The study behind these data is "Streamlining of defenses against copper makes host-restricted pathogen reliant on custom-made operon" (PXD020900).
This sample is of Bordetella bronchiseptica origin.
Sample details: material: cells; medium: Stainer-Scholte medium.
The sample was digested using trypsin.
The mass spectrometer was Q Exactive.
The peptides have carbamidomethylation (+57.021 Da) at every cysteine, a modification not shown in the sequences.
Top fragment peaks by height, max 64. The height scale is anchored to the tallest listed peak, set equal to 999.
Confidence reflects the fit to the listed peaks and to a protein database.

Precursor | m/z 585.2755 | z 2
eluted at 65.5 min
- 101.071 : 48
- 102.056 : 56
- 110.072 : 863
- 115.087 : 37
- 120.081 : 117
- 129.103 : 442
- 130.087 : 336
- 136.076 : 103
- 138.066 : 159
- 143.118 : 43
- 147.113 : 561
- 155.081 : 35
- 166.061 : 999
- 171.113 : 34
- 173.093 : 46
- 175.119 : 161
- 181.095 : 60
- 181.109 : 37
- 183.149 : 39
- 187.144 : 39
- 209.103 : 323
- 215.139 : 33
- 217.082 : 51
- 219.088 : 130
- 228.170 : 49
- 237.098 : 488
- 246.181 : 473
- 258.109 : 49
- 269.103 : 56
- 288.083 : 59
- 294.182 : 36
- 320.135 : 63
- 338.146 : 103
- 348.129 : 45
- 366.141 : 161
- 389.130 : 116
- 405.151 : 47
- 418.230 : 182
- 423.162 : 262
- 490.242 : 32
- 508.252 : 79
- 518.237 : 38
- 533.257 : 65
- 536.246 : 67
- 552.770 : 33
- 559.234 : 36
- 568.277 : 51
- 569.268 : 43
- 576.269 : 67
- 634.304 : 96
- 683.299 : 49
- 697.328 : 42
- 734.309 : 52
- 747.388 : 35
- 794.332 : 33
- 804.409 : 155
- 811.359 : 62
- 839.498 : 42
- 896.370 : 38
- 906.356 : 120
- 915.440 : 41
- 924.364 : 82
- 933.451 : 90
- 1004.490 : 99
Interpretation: (fo)-HAEGLTDGDVK - 90%
Molecular formula: C48H76N14O20
Precursor error: +0.4 ppm
Share of listed intensity explained: 85%
Cleavages seen: 9 of 10
Species: Bordetella bronchiseptica
Fragment assignments:
m/z 102.06: E immonium
m/z 110.07: H immonium
m/z 129.10: y1-H2O
m/z 130.09: y1-NH3
m/z 138.07: a1
m/z 143.12: int(GL-CO)
m/z 147.11: y1
m/z 166.06: b1
m/z 171.11: int(GL)
m/z 187.14: int(LT-CO)
m/z 209.10: a2
m/z 215.14: int(LT)
m/z 217.08: int(TD)
m/z 219.09: b2-H2O
m/z 228.17: y2-H2O
m/z 237.10: b2
m/z 246.18: y2
m/z 258.11: int(AEG)
m/z 288.08: int(DGD)
m/z 338.15: a3
m/z 348.13: b3-H2O
m/z 366.14: b3
m/z 389.13: int(TDGD)
m/z 405.15: b4-H2O
m/z 418.23: y4
m/z 423.16: b4
m/z 508.25: a5
m/z 518.24: b5-H2O
m/z 533.26: y5
m/z 536.25: b5
m/z 576.27: p-H2O(2+)
m/z 634.30: y6
m/z 734.31: b7-H2O
m/z 747.39: y7
m/z 804.41: y8
m/z 896.37: a9
m/z 906.36: b9-H2O
m/z 915.44: y9-H2O
m/z 924.36: b9
m/z 933.45: y9
m/z 1004.49: y10